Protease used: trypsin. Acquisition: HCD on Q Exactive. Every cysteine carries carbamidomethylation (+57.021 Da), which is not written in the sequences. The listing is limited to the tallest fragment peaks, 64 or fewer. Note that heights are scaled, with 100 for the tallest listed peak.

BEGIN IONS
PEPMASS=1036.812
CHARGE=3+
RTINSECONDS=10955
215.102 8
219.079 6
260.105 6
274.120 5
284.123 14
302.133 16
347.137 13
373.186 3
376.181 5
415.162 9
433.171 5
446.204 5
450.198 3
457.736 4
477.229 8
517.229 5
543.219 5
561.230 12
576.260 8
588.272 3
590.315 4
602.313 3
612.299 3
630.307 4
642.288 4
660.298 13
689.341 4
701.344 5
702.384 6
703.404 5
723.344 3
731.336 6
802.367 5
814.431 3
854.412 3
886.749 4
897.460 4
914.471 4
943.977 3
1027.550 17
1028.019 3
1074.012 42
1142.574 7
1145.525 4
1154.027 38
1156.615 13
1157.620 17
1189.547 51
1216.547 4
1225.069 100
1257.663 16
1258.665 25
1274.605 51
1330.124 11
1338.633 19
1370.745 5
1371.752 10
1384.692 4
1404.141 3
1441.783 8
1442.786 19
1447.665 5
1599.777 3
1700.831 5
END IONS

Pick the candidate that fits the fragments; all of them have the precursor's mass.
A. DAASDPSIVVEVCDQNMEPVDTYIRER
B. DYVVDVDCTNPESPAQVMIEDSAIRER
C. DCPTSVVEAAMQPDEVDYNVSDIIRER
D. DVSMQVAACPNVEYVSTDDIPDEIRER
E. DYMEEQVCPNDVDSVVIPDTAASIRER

It is D, DVSMQVAACPNVEYVSTDDIPDEIRER. The b and y ion matches total 0 for A, 1 for B, 2 for C, 22 for D and 0 for E.

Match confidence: very high
Fragment annotation: y21^2 at 1225.069, y20^2 at 1189.547, y22^2 at 1274.605, y18^2 at 1074.012, y19^2 at 1154.027, y23^2 at 1338.633, y8 at 1027.550, b3 at 302.133, b3-H2O at 284.123, internal SMQ at 347.137, b6 at 660.298, b5 at 561.230, y23-NH3^2 at 1330.124, b4-H2O at 415.162, b2 at 215.102, y9 at 1142.574, y5 at 702.384, internal MQ at 260.105, b7 at 731.336, internal SM at 219.079, internal VSMQ at 446.204, b5-H2O at 543.219, b8 at 802.367, b4 at 433.171, y25^2 at 1447.665, y19-NH3^2 at 1145.525, y7^2 at 457.736, b6-H2O at 642.288, y21-NH3^2 at 1216.547, y7 at 914.471, y12^2 at 723.344, y24^2 at 1404.141, y14^2 at 854.412